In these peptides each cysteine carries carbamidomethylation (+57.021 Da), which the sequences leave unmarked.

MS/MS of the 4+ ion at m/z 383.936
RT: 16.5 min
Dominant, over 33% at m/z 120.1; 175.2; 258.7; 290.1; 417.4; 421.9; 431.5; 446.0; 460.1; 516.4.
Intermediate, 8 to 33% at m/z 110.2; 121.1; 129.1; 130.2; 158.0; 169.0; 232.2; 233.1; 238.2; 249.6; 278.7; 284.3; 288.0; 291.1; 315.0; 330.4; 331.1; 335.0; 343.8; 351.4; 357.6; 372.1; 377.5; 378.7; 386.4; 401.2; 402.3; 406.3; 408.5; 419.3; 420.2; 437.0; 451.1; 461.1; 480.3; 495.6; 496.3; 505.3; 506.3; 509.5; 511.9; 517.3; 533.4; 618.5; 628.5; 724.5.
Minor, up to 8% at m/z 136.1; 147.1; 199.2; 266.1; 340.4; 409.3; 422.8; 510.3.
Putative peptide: FYRQEHGVPEDR, 99%
PTMs: none
Calculated monoisotopic mass: 1531.7168 Da
Share of listed intensity explained: 38%
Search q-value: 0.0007
Residues the ladder does not order: F1-E5
Peak identities:
110.2	immonium H
120.1	immonium F
136.1	immonium Y
175.2	y1
258.7	y4 2+
290.1	y2
401.2	y3-H2O
419.3	y3
420.2	y3 M+1
431.5	b6 2+
460.1	b7 2+
509.5	b8 2+
516.4	y4
517.3	y4 M+1
724.5	b5

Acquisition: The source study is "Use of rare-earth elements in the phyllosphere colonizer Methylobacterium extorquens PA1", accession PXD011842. Taxonomy: Methylorubrum extorquens PA1. The sample: strain: PA1; material: bacterial cells. Digestion of the proteins employed trypsin. Precursors were fragmented using HCD; instrument: Orbitrap Fusion. Fragment m/z values are accurate only to about 0.5.